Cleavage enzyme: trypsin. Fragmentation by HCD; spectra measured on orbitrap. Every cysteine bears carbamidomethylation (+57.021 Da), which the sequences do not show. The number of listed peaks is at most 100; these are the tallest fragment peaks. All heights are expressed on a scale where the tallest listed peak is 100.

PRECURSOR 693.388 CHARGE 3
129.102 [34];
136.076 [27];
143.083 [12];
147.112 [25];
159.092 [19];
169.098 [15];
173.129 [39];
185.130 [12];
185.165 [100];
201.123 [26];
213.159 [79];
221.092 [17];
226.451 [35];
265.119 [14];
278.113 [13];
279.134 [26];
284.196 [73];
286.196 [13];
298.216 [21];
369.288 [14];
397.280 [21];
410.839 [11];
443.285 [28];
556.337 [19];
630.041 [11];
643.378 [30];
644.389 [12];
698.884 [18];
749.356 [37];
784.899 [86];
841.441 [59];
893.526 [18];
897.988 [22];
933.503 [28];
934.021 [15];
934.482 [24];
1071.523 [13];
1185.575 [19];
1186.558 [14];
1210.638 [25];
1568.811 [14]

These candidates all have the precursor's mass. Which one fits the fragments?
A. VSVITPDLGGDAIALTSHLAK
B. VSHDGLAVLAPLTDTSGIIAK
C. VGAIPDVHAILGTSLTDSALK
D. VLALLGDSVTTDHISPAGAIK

D, that is, VLALLGDSVTTDHISPAGAIK.

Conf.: 0.99
What each peak is: y1-H2O at 129.102 | y1 at 147.112 | int. PA at 169.098 | int. VT-CO at 173.129 | int. LA at 185.130 | a2 at 185.165 | int. VT at 201.123 | b2 at 213.159 | b3 at 284.196 | a4 at 369.288 | b4 at 397.280 | y6 at 556.337 | y7 at 643.378 | y14(2+) at 698.884 | y16(2+) at 784.899 | y17(2+) at 841.441 | y9 at 893.526 | y18(2+) at 897.988 | y19(2+) at 933.503 | y12 at 1210.638 | y16 at 1568.811